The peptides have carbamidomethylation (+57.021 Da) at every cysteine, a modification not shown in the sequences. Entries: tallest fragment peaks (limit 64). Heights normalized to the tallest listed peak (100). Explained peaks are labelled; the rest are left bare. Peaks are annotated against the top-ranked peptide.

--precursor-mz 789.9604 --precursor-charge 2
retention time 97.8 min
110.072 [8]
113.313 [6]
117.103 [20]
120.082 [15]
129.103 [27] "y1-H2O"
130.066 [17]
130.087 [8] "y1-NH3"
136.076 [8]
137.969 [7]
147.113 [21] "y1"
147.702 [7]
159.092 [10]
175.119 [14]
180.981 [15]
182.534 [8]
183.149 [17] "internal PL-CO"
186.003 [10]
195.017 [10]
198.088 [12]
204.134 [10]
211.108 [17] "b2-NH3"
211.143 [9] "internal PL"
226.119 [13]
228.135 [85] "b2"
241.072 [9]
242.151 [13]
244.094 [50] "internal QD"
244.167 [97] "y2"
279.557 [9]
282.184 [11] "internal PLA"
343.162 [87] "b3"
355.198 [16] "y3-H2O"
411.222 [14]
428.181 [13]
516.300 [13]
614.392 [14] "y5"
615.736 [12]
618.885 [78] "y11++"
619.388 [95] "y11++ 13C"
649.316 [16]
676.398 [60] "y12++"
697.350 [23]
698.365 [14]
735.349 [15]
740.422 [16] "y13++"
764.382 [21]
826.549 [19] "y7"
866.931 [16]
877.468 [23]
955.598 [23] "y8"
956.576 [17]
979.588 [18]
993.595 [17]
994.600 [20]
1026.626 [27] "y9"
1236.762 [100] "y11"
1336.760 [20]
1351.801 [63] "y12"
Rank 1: VQDPLAELVKIEPK
Match confidence: 0.99
Next best: n/a
Mods: none
Calculated monoisotopic mass: 1577.9029 Da
Error: +2.1 ppm
Matched intensity: 65%
Bonds covered: 9 of 13
Organism: Homo sapiens
Order taken from the database: P4-L5, L8-V9, K10-E12

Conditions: The specimen is from Homo sapiens. Conditions of this sample: treatment: SP1 motif DNA; method: label-free; reduction/alkylation: TCEP and MMTS. Digestion was done with trypsin. The peptide ions were fragmented by HCD.